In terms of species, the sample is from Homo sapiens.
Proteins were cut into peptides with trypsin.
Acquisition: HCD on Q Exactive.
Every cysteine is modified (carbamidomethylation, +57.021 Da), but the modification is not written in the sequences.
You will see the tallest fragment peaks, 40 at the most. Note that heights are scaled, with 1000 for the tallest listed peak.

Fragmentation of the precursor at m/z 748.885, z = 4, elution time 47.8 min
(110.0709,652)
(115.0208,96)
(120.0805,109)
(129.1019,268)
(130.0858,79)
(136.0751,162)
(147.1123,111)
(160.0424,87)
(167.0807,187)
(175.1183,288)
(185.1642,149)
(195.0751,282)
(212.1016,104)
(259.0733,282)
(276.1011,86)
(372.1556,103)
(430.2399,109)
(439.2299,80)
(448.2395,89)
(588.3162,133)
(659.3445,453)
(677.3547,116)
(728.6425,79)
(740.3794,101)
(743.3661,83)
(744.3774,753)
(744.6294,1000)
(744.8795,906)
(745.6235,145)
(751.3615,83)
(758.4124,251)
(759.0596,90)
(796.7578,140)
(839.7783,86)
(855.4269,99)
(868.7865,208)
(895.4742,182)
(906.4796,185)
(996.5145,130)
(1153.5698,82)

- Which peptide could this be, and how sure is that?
  QM[+15.9949]LSEIRPQAIEQVQTQTHVASAPASR
Conf.: 99%
Alternatives: none found

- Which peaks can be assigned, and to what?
  175.1183 → y1
430.2399 → y4
588.3162 → y6
659.3445 → y7
758.4124 → y8
895.4742 → y9
448.2395 → y9++
996.5145 → y10
677.3547 → y13++
855.4269 → y16++
759.0596 → y21+++
796.7578 → y22+++
839.7783 → y23+++
868.7865 → y24+++
906.4796 → y25+++
276.1011 → b2
439.2299 → y9-H2O++
212.1016 → b2-CH4SO
259.0733 → b2-NH3
372.1556 → b3-NH3
1153.5698 → b10-NH3
744.3774 → precursor-H2O++++
744.6294 → precursor-NH3++++
110.0709 → H immonium
744.8795 → precursor-NH3++++ isotope

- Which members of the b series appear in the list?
  b2.